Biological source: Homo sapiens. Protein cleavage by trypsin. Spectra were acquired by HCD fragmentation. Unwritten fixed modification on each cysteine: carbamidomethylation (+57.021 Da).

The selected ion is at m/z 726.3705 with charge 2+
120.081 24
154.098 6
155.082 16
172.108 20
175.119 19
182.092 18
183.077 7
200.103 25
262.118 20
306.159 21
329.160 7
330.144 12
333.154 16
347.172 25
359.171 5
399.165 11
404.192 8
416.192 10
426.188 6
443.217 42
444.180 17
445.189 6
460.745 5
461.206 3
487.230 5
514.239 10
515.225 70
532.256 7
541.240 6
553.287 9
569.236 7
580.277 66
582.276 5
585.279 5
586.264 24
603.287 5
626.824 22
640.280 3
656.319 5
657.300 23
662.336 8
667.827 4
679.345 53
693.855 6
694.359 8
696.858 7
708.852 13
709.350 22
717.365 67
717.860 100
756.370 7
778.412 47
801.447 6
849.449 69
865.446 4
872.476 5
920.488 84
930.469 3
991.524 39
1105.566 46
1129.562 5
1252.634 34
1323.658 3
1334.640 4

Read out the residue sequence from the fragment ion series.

Neutral mass 1450.726 Da (precursor m/z 726.3705, 2+).

Start at 19.018 (water plus a proton) and follow the y series from the C-terminus:
y1 175.119: +156.101 = R
y2 306.159: +131.040 = M
y3 443.217: +137.058 = H
y4 580.277: +137.060 = H
y5 679.345: +99.068 = V
y6 778.412: +99.067 = V
y7 849.449: +71.037 = A
y8 920.488: +71.039 = A
y9 991.524: +71.036 = A
y10 1105.566: +114.042 = N
y11 1252.634: +147.068 = F
What remains between the final y ion and the whole peptide (MH+)? 199.10 = tentatively A + Q, order unknown

b ladder, starting at 1.007 for a proton, read from the N-terminus:
b2 200.103: +199.096 = tentatively A + Q, order unknown
b3 347.172: +147.069 = F
b5 532.256: +185.084 = tentatively A + N, or G + Q, order unknown
b6 603.287: +71.031 = A

Combined: [199.096]FNAAAVVHHMR. These steps give only the mass of each gap.

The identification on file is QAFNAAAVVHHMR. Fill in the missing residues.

Gap 199.096 -> QA (199.096)
Total: 1450.725 Da calculated, 1450.726 Da from the precursor.

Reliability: firm, 99%
What each peak is:
717.860: parent-NH3++
920.488: y8+
515.225: b5-NH3+
849.449: y7+
717.365: parent-H2O++
580.277: y4+
679.345: y5+
778.412: y6+
1105.566: y10+
443.217: y3+
991.524: y9+
1252.634: y11+
347.172: b3+
200.103: b2+
120.081: imm(F)
586.264: b6-NH3+
657.300: b7-NH3+
626.824: y11++
306.159: y2+
172.108: a2+
262.118: int FN
175.119: y1+
182.092: b2-H2O+
333.154: int AFN
330.144: b3-NH3+
514.239: b5-H2O+
553.287: y10++
404.192: int AFNA
662.336: y12++
329.160: b3-H2O+
532.256: b5+
756.370: b8-NH3+
183.077: b2-NH3+
426.188: y3-NH3+
585.279: b6-H2O+
656.319: b7-H2O+
603.287: b6+
460.745: y8++
1129.562: b11-NH3+